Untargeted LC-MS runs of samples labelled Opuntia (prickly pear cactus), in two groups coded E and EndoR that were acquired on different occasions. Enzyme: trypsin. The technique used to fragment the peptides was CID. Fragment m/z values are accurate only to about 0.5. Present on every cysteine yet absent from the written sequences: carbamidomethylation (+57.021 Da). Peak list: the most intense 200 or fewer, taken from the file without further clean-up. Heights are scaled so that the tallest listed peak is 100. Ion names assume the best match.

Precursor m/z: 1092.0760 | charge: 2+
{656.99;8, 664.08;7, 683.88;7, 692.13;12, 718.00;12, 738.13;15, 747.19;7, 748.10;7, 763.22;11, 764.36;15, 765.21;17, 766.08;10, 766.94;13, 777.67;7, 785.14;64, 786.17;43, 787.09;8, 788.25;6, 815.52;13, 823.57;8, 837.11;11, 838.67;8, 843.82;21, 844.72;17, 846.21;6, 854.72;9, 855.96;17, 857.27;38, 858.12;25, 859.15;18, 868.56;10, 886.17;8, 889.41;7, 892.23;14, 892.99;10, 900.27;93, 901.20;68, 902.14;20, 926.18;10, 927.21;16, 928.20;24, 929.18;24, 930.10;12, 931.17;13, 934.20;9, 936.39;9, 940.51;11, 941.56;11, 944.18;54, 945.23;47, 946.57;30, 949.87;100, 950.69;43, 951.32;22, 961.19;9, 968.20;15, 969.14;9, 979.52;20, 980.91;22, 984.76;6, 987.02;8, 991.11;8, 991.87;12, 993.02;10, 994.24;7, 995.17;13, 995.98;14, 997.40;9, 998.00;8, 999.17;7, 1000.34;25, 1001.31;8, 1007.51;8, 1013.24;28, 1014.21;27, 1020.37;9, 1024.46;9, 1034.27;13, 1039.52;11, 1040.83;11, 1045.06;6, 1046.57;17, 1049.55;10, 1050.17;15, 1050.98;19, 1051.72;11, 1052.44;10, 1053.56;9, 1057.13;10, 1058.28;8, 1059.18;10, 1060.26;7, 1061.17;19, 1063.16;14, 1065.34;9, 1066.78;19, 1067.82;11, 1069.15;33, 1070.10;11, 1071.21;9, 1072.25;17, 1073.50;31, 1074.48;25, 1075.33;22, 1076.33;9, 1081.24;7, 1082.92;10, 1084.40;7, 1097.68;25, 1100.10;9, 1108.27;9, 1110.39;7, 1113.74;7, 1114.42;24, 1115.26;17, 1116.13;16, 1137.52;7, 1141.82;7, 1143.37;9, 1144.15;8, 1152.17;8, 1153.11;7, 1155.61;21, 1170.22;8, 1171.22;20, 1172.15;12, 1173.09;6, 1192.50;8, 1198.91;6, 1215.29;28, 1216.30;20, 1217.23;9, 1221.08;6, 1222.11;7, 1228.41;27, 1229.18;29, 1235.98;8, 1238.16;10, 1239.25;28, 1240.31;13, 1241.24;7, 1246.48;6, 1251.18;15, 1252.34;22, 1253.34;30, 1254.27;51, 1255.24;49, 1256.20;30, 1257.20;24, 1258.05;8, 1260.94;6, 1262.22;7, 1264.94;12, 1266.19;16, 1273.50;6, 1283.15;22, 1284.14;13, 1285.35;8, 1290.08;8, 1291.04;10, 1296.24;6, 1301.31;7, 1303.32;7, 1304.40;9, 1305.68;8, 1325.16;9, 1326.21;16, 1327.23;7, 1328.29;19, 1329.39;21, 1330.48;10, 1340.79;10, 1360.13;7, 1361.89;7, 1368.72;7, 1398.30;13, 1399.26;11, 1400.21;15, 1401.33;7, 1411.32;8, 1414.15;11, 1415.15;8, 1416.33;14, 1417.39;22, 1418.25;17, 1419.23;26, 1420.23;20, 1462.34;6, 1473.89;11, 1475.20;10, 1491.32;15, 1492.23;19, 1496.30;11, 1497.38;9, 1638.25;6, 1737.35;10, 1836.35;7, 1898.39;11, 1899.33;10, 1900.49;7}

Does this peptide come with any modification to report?
No, none.

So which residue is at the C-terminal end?
Lysine, written K.

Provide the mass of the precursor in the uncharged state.
The m/z less the proton mass (1.00728), all multiplied by 2, is 2182.137 Da.

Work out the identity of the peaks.
mz,ion
785.14,y8
900.27,y9
1013.24,y10
1114.42,y11
1215.29,y12
1328.29,y13
949.87,y17^2
692.13,b7
968.20,b9
1069.15,b10
1170.22,b11
1398.30,b13
837.11,b8-18
1152.17,b11-18
664.08,a7
1082.92,p-18^2
901.20,y9 M+1
969.14,b9 M+1
1070.10,b10 M+1
1115.26,y11 M+1
1153.11,b11-18 M+1
1216.30,y12 M+1
1399.26,b13 M+1

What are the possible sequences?
- GAGVPYFYLTTLDPTAANALK: 99%

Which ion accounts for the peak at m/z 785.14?
The signal at m/z 785.14 is annotated y8: the last 8 residues (PTAANALK), charge 1+.

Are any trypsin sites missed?
Missed sites: 0.

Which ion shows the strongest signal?
What appears at m/z 949.87 is y17^2, namely the last 17 residues (PYFYLTTLDPTAANALK), charge 2+.

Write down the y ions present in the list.
y8, y9, y10, y11, y12, y13 and y17.